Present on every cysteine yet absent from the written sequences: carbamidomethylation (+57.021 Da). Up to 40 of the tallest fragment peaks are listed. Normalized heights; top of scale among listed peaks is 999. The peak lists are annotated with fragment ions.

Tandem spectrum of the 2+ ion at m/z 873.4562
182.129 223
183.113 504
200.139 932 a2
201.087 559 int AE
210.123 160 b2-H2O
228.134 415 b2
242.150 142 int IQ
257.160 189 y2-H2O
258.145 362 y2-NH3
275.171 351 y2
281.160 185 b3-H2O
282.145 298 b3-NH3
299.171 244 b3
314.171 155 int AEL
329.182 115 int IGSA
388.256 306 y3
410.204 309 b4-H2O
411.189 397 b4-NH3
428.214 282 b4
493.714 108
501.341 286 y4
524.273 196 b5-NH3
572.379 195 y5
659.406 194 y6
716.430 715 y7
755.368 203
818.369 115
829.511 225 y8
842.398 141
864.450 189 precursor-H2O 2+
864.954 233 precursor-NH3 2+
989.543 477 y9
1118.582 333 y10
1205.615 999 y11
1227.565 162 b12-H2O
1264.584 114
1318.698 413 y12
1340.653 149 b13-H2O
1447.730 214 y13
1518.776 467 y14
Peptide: QVAELSECIGSALIQK (confidence 0.99)
Mods: only the fixed ones; Chemical formula: C74H128N20O26S; Theoretical neutral mass: 1744.9029 Da; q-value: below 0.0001; Protein match: Long-chain-fatty-acid--CoA ligase 1 (ACSL1, P33121); Residues whose order the peaks leave open: Q1-V2, Q15-K16

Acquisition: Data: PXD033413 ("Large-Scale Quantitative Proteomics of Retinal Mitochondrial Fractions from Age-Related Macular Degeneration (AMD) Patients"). Sample species: Homo sapiens. Sample details: material: retinal pigment epithelium, organelle-enriched fraction; clinical group: no AMD (Minnesota Grading System stage 1). Proteins were digested with trypsin. Source instrument: Orbitrap Fusion Lumos.